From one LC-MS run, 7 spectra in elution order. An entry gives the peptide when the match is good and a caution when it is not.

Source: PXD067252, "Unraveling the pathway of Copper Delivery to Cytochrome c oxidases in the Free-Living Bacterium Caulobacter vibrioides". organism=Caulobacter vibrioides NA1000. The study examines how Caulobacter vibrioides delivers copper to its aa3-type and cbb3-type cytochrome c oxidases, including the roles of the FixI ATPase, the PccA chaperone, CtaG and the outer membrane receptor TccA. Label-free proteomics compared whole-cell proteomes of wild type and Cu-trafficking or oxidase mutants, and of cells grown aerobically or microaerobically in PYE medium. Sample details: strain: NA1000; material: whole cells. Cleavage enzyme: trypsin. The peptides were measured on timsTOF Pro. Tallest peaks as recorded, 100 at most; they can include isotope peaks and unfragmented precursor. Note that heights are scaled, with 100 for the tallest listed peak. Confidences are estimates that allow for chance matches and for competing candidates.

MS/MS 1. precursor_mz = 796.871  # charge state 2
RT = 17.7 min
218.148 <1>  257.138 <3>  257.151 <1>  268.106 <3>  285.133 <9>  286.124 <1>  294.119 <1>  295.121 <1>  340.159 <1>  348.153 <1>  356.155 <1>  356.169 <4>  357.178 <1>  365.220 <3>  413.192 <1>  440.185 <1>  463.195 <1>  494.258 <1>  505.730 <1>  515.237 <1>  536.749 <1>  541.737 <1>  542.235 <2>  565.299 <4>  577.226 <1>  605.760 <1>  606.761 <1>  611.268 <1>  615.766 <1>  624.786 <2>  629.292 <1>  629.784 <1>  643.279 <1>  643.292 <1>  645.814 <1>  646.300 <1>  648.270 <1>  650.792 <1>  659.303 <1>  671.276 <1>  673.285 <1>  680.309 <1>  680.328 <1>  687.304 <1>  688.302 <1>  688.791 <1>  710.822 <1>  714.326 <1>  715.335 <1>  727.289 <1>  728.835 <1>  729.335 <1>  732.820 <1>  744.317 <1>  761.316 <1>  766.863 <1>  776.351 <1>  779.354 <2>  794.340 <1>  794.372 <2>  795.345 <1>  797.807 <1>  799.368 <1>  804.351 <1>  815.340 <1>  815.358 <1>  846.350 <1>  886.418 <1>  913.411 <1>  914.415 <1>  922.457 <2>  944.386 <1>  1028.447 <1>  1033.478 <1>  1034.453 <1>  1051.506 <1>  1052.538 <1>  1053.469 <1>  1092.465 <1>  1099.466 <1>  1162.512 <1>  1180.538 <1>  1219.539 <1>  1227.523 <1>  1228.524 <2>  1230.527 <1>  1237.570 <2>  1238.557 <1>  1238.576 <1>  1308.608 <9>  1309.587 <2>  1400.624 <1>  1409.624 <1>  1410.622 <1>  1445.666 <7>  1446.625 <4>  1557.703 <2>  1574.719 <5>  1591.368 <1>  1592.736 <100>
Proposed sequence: FHAGEEKNDAEFAK [0.99]
Modifications: none
Source protein: Phosphoglycerate kinase (pgk, B8H4J9)
Location: 119-132
Precursor neutral mass: 1591.727 Da
Stretches of unproven order: none
What each peak is:
- 218.15: y2
- 365.22: y3
- 494.26: y4
- 565.30: y5
- 680.33: y6
- 794.37: y7
- 922.46: y8
- 1051.51: y9
- 1180.54: y10
- 1237.57: y11
- 1308.61: y12
- 1445.67: y13
- 285.13: b2
- 356.17: b3
- 413.19: b4
- 542.24: b5
- 671.28: b6
- 799.37: b7
- 913.41: b8
- 1028.45: b9
- 1099.47: b10
- 1228.52: b11
- 1446.63: b13
- 776.35: y7-H2O
- 1033.48: y9-H2O
- 1219.54: y11-H2O
- 645.81: y12-H2O++
- 646.30: y12-NH3++
- 714.33: y13-H2O++
- 541.74: b10-NH3++
- 605.76: b11-H2O++
- 257.14: a2
- 643.28: a6
- 1592.74: precursor
- 348.15: internal AEF
- 914.42: b8 isotope
- 1238.58: y11 isotope

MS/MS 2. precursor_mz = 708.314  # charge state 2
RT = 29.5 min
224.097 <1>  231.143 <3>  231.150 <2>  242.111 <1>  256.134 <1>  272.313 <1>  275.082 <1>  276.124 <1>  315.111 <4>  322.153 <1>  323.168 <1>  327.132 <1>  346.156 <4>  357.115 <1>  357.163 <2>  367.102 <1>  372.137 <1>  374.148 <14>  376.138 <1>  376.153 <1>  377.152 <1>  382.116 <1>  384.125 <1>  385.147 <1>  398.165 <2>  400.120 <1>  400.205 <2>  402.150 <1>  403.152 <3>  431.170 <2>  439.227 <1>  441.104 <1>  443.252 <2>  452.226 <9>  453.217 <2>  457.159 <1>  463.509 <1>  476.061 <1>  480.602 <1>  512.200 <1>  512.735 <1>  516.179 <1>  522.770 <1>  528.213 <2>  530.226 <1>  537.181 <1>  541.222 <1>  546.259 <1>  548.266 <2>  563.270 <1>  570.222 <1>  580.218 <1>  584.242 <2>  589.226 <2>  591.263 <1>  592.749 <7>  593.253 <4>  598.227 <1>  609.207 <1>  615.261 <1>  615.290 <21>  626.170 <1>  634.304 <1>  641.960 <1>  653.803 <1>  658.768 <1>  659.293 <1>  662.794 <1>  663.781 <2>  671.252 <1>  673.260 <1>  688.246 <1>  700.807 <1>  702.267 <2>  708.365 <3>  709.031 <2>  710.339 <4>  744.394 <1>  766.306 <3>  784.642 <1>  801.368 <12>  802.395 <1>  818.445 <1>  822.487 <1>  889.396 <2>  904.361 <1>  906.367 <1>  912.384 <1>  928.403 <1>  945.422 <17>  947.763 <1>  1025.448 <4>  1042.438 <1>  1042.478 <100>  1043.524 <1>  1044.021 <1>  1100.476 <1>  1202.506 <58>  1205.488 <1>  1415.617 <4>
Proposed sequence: VNC(cam)PGSWYYGGR [0.99]
Modifications: carbamidomethylation on C3
Source protein: Cell elongation specific D,D-transpeptidase (CCNA_01615, A0A0H3C8J0)
Location: 357-368
Precursor neutral mass: 1414.613 Da
Stretches of unproven order: V1-N2, G5-S6, Y9-R12
What each peak is:
- 452.23: y4
- 615.29: y5
- 801.37: y6
- 945.42: y8
- 1042.48: y9
- 1202.51: y10
- 374.15: b3
- 615.26: b6
- 928.40: y8-NH3
- 1025.45: y9-NH3
- 512.74: y9-H2O++
- 592.75: y10-H2O++
- 598.23: b6-NH3
- 346.16: a3
- 1415.62: precursor
- 275.08: internal NC(cam)
- 315.11: internal C(cam)PG
- 327.13: internal YY
- 593.25: y10-H2O++ isotope

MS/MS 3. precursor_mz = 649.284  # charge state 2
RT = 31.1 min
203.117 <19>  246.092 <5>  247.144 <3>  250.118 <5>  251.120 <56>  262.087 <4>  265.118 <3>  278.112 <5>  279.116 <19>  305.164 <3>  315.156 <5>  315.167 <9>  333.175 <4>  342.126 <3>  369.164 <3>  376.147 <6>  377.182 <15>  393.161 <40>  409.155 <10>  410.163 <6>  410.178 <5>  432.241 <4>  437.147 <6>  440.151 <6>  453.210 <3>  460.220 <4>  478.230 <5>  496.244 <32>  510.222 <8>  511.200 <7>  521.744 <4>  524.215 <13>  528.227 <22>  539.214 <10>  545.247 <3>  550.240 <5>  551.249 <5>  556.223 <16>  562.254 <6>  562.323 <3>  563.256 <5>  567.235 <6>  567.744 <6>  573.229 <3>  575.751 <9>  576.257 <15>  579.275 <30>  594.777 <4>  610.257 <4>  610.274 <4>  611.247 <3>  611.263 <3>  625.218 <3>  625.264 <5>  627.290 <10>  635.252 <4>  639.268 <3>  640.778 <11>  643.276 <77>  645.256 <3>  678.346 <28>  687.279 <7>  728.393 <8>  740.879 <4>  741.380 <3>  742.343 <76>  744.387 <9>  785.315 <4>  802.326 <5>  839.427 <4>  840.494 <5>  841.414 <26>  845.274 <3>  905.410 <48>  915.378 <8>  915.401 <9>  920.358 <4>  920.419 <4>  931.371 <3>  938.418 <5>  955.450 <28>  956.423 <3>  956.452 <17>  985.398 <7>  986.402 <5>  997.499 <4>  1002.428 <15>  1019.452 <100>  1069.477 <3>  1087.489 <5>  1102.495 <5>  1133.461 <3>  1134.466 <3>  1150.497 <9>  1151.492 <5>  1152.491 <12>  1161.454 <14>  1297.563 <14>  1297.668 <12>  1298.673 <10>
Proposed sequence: FMNYVM(ox)YEGK [0.99]
Modifications: oxidation on M6
Source protein: Small ribosomal subunit protein uS7 (rpsG, B8H415)
Location: 26-35
Precursor neutral mass: 1296.553 Da
Stretches of unproven order: E8-K10
What each peak is:
- 333.18: y3
- 496.24: y4
- 643.28: y5
- 742.34: y6
- 905.41: y7
- 453.21: y7++
- 1019.45: y8
- 510.22: y8++
- 1150.50: y9
- 575.75: y9++
- 279.12: b2
- 393.16: b3
- 556.22: b4
- 802.33: b6
- 315.17: y3-H2O
- 478.23: y4-H2O
- 579.28: y5-CH4SO
- 625.26: y5-H2O
- 678.35: y6-CH4SO
- 841.41: y7-CH4SO
- 955.45: y8-CH4SO
- 1002.43: y8-NH3
- 567.24: y9-NH3++
- 1133.46: b9-H2O
- 251.12: a2
- 528.23: a4
- 640.78: precursor-NH3++
- 1297.56: precursor
- 246.09: internal MN
- 250.12: internal NY-CO
- 278.11: internal NY
- 377.18: internal NYV
- 409.16: internal MNY
- 410.18: internal YVM(ox)
- 440.15: internal M(ox)YE
- 524.22: internal NYVM(ox)
- 539.21: internal VM(ox)YE
- 956.45: y8-CH4SO isotope
- 1134.47: b9-H2O isotope
- 1151.49: y9 isotope

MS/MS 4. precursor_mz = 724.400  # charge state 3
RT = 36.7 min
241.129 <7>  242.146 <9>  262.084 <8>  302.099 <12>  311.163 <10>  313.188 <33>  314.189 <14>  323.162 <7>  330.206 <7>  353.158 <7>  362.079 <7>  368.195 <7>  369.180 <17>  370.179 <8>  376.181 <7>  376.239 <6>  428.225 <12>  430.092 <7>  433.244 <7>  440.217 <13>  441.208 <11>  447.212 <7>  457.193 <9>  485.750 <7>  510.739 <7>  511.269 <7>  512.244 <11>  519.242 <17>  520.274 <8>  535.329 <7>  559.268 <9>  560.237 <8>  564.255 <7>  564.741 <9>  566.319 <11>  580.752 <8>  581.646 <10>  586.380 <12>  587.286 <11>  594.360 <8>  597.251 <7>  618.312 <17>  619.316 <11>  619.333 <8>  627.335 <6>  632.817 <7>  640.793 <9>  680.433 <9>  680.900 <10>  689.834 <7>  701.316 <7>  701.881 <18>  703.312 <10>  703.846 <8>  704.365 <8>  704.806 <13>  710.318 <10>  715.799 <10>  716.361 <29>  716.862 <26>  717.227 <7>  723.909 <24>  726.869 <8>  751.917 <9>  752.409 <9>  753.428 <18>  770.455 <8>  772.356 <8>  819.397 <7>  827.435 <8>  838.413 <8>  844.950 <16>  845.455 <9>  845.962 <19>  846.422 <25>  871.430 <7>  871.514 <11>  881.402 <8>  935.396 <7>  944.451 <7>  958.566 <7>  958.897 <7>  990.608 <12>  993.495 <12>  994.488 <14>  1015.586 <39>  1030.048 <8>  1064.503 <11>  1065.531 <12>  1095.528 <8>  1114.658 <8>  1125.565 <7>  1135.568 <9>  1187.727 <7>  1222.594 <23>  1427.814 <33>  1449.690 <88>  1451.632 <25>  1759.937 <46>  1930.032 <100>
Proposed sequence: IQAVAWTDTAVGSASKPLTVR [0.90]
Modifications: none
Source protein: Alpha2 macroglobulin domain-containing extracellular protein (CCNA_03686, A0A0H3CDR9)
Location: 1040-1060
Precursor neutral mass: 2170.178 Da
Stretches of unproven order: I1-Q2, T7-A10, S13-R21
What each peak is:
- 958.57: y9
- 1015.59: y10
- 1114.66: y11
- 751.92: y15++
- 844.95: y16++
- 1759.94: y17
- 1930.03: y19
- 242.15: b2
- 313.19: b3
- 752.41: b7-H2O
- 428.23: internal AVAW
- 314.19: b3 isotope
- 845.46: y16++ isotope

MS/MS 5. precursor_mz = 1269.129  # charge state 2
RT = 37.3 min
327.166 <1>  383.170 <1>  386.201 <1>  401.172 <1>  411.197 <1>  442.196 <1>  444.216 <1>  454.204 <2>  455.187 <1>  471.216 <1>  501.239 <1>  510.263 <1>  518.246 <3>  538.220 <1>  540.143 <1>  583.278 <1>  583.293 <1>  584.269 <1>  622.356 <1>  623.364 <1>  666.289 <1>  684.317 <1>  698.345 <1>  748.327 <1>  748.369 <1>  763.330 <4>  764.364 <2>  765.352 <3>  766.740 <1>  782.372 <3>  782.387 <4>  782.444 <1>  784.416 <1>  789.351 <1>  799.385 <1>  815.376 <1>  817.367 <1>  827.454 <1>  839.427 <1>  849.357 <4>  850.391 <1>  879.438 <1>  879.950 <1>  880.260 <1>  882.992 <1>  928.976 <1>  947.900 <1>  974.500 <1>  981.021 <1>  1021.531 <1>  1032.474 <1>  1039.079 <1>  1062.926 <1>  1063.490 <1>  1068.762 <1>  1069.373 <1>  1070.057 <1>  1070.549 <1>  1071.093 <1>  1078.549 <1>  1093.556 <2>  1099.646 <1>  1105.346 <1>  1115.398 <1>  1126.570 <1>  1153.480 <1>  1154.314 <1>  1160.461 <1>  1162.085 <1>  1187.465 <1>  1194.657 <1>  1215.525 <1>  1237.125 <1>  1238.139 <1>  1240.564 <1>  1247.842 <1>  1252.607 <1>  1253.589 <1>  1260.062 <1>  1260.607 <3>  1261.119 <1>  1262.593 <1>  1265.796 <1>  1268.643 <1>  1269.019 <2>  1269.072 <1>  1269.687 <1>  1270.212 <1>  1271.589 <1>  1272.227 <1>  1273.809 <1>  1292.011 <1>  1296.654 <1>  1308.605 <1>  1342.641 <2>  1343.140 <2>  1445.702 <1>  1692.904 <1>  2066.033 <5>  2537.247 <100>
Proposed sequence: AQSNAPNVPLTPGVQTISPM(ox)PMDR [0.75]; alternatively AQSNAPNVPLTPGVQTISPMPM(ox)DR [0.15]
Same sequence; the site is what is uncertain.
Source protein: Multicopper oxidase PcoA (CCNA_01015, A0A0H3C598)
Location: 382-405
Precursor neutral mass: 2536.243 Da
What each peak is for the first candidate:
- 518.25: y4
- 849.36: y7
- 1063.49: y9
- 2066.03: y19
- 401.17: b4
- 782.37: b8
- 879.44: b9
- 1093.56: b11
- 383.17: b4-H2O
- 454.20: b5-H2O
- 455.19: b5-NH3
- 666.29: b7-NH3
- 764.36: b8-H2O
- 765.35: b8-NH3
- 974.50: b10-H2O
- 1237.13: precursor-CH4SO++
- 1260.61: precursor-NH3++
- 2537.25: precursor
- 1261.12: precursor-NH3++ isotope

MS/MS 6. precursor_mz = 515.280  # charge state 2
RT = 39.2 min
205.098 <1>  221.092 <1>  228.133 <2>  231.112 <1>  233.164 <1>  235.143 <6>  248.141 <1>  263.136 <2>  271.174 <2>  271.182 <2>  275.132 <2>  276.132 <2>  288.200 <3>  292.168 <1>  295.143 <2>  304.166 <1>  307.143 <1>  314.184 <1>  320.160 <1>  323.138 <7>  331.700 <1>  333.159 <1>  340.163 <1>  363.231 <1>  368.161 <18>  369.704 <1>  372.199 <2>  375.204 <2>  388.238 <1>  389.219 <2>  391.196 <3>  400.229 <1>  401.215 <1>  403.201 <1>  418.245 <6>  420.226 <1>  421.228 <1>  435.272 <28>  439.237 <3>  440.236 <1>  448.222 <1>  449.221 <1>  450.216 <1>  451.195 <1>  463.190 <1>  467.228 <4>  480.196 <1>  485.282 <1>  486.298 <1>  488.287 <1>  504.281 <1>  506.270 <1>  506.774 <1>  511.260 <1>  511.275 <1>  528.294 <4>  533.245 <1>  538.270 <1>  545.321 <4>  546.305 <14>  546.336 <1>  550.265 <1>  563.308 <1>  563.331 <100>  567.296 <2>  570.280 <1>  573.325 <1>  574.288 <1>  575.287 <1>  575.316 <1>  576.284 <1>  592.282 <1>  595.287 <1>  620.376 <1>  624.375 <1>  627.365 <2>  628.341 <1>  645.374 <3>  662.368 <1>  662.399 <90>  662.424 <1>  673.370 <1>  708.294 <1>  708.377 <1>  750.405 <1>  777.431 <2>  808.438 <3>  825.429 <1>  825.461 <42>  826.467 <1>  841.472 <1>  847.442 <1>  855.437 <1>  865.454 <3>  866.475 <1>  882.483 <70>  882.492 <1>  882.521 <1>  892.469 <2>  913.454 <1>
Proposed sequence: FGYVQFLR [0.99]
Modifications: none
Source protein: Tyrosine--tRNA ligase (tyrS, B8GWL9)
Location: 138-145
Precursor neutral mass: 1028.545 Da
Stretches of unproven order: none
What each peak is:
- 288.20: y2
- 435.27: y3
- 563.33: y4
- 662.40: y5
- 331.70: y5++
- 825.46: y6
- 882.48: y7
- 205.10: b2
- 368.16: b3
- 467.23: b4
- 595.29: b5
- 855.44: b7
- 271.17: y2-NH3
- 418.25: y3-NH3
- 545.32: y4-H2O
- 546.31: y4-NH3
- 645.37: y5-NH3
- 808.44: y6-NH3
- 865.45: y7-NH3
- 340.16: a3
- 439.24: a4
- 567.30: a5
- 506.27: precursor-H2O++
- 221.09: internal GY
- 228.13: internal VQ
- 248.14: internal QF-CO
- 276.13: internal QF
- 320.16: internal GYV
- 375.20: internal VQF
- 389.22: internal QFL
- 391.20: internal YVQ
- 448.22: internal GYVQ
- 488.29: internal VQFL
- 440.24: a4 isotope
- 449.22: internal GYVQ isotope
- 506.77: precursor-H2O++ isotope
- 826.47: y6 isotope

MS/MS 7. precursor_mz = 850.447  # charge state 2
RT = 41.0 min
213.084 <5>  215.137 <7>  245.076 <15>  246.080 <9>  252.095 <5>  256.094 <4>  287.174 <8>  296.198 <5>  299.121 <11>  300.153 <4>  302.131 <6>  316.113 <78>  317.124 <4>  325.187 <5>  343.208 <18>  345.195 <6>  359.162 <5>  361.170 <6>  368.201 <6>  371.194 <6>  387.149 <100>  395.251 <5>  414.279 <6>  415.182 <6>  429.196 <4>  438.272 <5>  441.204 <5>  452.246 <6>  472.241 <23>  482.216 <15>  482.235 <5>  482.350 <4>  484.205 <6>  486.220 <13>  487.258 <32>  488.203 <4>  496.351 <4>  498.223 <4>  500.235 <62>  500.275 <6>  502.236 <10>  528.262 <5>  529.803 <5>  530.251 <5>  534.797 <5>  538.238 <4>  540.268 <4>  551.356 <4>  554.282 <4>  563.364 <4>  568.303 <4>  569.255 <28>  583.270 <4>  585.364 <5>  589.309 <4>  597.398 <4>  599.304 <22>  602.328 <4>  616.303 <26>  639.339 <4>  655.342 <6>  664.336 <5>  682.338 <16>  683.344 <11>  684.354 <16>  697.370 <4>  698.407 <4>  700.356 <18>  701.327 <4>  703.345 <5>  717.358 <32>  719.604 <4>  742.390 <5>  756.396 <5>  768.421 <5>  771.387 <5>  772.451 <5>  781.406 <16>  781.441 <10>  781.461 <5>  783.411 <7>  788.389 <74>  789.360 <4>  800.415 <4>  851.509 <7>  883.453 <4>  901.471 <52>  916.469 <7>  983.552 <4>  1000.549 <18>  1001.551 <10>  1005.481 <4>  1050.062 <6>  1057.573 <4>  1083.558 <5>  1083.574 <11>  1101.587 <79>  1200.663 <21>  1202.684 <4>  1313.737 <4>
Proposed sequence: DEAALVTVLATEGSAPR [0.99]
Modifications: none
Source protein: Xanthine dehydrogenase accessory protein XdhC (CCNA_02700, A0A0H3C9S7)
Location: 17-33
Precursor neutral mass: 1698.879 Da
Stretches of unproven order: D1-E2, G13-S14, A15-R17
What each peak is:
- 343.21: y3
- 487.26: y5
- 616.30: y6
- 717.36: y7
- 788.39: y8
- 901.47: y9
- 1000.55: y10
- 1101.59: y11
- 1200.66: y12
- 1313.74: y13
- 245.08: b2
- 316.11: b3
- 387.15: b4
- 500.24: b5
- 599.30: b6
- 700.36: b7
- 883.45: y9-H2O
- 1083.57: y11-H2O
- 682.34: b7-H2O
- 781.41: b8-H2O
- 472.24: a5
- 683.34: b7-H2O isotope
- 1001.55: y10 isotope